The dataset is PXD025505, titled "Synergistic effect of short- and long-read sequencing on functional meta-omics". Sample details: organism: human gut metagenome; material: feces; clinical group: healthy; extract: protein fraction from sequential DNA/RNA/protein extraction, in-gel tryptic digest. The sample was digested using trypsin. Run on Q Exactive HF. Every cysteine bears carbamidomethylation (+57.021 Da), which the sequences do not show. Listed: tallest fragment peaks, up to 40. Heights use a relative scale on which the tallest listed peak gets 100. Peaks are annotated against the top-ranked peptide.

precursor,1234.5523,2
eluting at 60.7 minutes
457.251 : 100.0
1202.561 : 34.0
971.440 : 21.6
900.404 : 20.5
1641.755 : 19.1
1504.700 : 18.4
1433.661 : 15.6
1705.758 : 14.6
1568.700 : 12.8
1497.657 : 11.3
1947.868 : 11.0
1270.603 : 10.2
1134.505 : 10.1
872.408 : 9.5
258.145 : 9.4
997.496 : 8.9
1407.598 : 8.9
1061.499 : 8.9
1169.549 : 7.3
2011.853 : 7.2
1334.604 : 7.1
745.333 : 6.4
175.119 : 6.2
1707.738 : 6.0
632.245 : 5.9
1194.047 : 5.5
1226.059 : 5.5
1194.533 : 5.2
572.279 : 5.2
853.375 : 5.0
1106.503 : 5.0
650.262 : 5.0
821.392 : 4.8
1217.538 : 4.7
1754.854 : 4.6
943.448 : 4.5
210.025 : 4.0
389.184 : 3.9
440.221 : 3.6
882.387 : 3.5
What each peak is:
175.12  y1 +R
457.25  y4 +GPQ
572.28  y5 +D
1061.50  y9
1334.60  y12 +TGD
1497.66  y13 +Y
1568.70  y14 +A
1705.76  y15 +H
853.38  y15^2
258.15  b3 +SGI
389.18  b4 +M
650.26  b6 +CT
900.40  b8 +IH
971.44  b9 +A
1134.51  b10 +Y
1407.60  b13 +TGD
2011.85  b18
440.22  y4-17
1169.55  y11-64
1270.60  y12-64
1433.66  y13-64
1504.70  y14-64
1641.76  y15-64
745.33  b7-18
882.39  b8-18
1217.54  b11-18
872.41  a8
943.45  a9
1106.50  a10
ID: SGIMCTIHAYTGDQM(+15.99)TLDGPQR - 99%
Formula: C101H162N30O36S3
Share of listed intensity explained: 79%
Cleavages seen: 11 of 21
Residues whose order the peaks leave open: S1-I3, C5-T6, T11-D13, Q14-L17, G19-Q21